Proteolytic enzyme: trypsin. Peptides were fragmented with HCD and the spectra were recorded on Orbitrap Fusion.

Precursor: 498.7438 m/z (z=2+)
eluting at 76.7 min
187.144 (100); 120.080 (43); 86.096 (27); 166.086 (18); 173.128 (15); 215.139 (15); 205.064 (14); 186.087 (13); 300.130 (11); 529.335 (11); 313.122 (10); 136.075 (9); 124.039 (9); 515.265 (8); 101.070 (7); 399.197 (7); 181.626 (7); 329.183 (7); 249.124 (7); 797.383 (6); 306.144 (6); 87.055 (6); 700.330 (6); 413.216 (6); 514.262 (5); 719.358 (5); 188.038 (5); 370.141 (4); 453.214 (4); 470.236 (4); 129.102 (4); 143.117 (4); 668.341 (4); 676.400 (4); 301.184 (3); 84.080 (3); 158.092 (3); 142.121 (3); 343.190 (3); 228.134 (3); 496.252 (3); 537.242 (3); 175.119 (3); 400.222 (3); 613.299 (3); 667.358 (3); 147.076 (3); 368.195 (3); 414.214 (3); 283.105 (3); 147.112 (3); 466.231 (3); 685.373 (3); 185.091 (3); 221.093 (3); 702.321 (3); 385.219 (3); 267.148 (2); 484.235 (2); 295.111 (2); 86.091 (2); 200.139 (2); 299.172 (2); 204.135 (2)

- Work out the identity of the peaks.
  y1+ (166.086), y2+ (313.122), y3+ (370.141), b2+ (215.139), b3+ (329.183), b4+ (400.222), b5+ (514.262), y2-CH4SO+ (249.124), y2-H2O+ (295.111), y3-CH4SO+ (306.144), b5-H2O+ (496.252), a2+ (187.144), a3+ (301.184), internal NA-CO (158.092), internal NA (186.087), internal IN-CO (200.139), internal GM[Oxidation] (205.064), internal IN (228.134), internal INA (299.172), internal NAN (300.130), internal INAN (413.216), immonium L/I (86.096), immonium N (87.055), immonium F (120.080)

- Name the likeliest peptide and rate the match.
  TINANIGM[Oxidation]F - 0.99

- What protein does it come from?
  ATP synthase subunit b, chloroplastic (atpF, P56759), residues 168 to 176.